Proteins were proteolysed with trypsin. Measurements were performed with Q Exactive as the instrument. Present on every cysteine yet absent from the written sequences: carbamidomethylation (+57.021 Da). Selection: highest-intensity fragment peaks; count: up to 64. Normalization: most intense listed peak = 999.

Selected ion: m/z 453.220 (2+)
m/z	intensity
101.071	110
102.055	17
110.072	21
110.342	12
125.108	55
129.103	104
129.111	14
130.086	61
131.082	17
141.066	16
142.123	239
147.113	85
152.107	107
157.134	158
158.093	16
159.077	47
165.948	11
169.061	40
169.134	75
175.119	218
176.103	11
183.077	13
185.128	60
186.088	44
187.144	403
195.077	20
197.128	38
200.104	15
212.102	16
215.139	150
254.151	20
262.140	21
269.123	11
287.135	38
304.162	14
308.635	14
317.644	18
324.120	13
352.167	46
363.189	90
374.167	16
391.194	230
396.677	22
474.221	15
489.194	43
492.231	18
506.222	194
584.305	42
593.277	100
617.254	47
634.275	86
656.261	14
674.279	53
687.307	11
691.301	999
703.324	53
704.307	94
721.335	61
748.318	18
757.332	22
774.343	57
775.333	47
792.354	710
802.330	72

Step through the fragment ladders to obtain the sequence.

A neutral mass of 904.425 Da follows from the precursor at m/z 453.220 with charge 2+.

y series, read from the C-terminus, starting from water plus a proton (19.018):
y1 175.119: +156.101 = R
y2 304.162: +129.043 = E
y3 391.194: +87.032 = S
y4 506.222: +115.028 = D
y5 634.275: +128.053 = Q
y6 691.301: +57.026 = G
y7 792.354: +101.053 = T
From: last y ion; to: whole peptide (MH+); difference: 113.08 = L/I

Assigned peptide LTGQDSER, theoretical mass 904.425 Da. Caveat: nothing in these steps tells L from I.

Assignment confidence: 99%
Fragment assignments: [(101.071, "Imm-Q"), (102.055, "Imm-E"), (131.082, "TG-CO internal"), (141.066, "TG-H2O internal"), (158.093, "y1-NH3"), (159.077, "TG internal"), (175.119, "y1"), (186.088, "GQ internal"), (187.144, "a2"), (197.128, "b2-H2O"), (215.139, "b2"), (254.151, "b3-H2O"), (287.135, "y2-NH3"), (304.162, "y2"), (308.635, "y5-H2O^2"), (317.644, "y5^2"), (374.167, "y3-NH3"), (391.194, "y3"), (396.677, "y7^2"), (489.194, "y4-NH3"), (506.222, "y4"), (617.254, "y5-NH3"), (634.275, "y5"), (674.279, "y6-NH3"), (691.301, "y6"), (774.343, "y7-H2O"), (792.354, "y7")]